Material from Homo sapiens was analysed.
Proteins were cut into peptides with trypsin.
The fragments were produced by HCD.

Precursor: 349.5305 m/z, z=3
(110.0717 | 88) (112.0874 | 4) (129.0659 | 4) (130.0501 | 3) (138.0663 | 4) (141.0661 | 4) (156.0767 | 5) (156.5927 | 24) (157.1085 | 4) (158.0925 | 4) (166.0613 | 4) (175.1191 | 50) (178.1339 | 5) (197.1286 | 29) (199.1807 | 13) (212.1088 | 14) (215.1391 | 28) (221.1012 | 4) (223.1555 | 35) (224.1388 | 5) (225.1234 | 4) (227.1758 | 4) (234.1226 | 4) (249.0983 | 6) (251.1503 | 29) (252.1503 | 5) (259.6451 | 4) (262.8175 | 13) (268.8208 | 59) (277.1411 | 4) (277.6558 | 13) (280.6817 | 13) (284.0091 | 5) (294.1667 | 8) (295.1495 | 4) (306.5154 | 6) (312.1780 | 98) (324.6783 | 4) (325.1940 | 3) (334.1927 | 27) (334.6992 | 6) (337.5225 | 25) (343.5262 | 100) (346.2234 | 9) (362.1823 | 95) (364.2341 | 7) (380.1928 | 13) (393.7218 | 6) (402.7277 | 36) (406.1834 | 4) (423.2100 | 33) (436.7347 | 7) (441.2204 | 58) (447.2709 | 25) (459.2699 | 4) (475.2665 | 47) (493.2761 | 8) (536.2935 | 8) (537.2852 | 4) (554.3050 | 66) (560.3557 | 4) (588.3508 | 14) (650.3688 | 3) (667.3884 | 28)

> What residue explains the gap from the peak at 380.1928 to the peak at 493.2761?
The gap comes to 113.0833. The residue that fits is leucine or isoleucine (L/I), residue mass 113.0841.

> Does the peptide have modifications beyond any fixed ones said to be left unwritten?
Modifications to report: none.

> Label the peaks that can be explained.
{"175.12": "y1", "312.18": "y2", "156.59": "y2++", "441.22": "y3", "554.31": "y4", "277.66": "y4++", "667.39": "y5", "402.73": "y6++", "268.82": "y6+++", "459.27": "y7++", "306.52": "y7+++", "380.19": "b3", "493.28": "b4", "436.73": "b7++", "157.11": "y1-H2O", "158.09": "y1-NH3", "294.17": "y2-H2O", "295.15": "y2-NH3", "423.21": "y3-H2O", "212.11": "y3-H2O++", "536.29": "y4-H2O", "325.19": "y5-H2O++", "393.72": "y6-H2O++", "225.12": "b2-H2O", "362.18": "b3-H2O", "475.27": "b4-H2O", "588.35": "b5-H2O", "215.14": "a2", "343.53": "precursor-H2O+++", "199.18": "internal IL-CO", "223.16": "internal LH-CO", "227.18": "internal IL", "251.15": "internal LH", "364.23": "internal LHI", "110.07": "H immonium", "112.09": "R-NH3 immonium"}

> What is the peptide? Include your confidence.
ELHILEHR - 0.99